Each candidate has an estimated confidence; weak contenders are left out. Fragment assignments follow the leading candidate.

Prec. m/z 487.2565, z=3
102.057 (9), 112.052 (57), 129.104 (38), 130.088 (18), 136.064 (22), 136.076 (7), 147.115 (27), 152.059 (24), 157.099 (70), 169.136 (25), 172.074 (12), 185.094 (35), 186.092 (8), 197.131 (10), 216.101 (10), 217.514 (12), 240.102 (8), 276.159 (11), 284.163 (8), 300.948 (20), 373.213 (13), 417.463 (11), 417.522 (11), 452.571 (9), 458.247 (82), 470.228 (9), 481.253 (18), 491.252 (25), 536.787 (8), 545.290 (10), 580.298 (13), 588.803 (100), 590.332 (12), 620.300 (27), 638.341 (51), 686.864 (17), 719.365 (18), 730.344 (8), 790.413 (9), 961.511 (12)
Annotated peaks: 147.12 y1 +K, 276.16 y2 +E, 491.25 y5 +SGA, 620.30 y6 +E, 719.37 y7 +V, 961.51 y9 +NK, 481.25 y9^2+, 545.29 y10^2+ +Q, 588.80 y11^2+ +S, 638.34 y12^2+ +V, 686.86 y13^2+ +P, 458.25 y13^3+, 185.09 b2 +SP, 284.16 b3 +V, 129.10 y1-H2O, 130.09 y1-NH3, 580.30 y11-NH3^2+, 157.10 a2, 169.14 internal PV-CO, 197.13 internal PV, 216.10 internal SQ, 102.06 E immonium
Putative IDs:
1) SPVSQNKVESGAEK [99%]
Mods: none
Chemical formula: C60H102N18O24
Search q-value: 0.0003
From protein: ATP-dependent DNA helicase (pcrA, A0AAW9K382)
Position in protein: 682-695
Organism: Carnobacterium maltaromaticum
Residues whose order the peaks leave open: N6-K7, S10-A12

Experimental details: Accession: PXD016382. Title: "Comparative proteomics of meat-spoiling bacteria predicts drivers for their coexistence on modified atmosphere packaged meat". Recorded for this sample: material: bacterial cells; medium: meat simulation medium; time: exponential growth phase. Digestion enzyme: trypsin. Instrument: Q Exactive HF-X, HCD.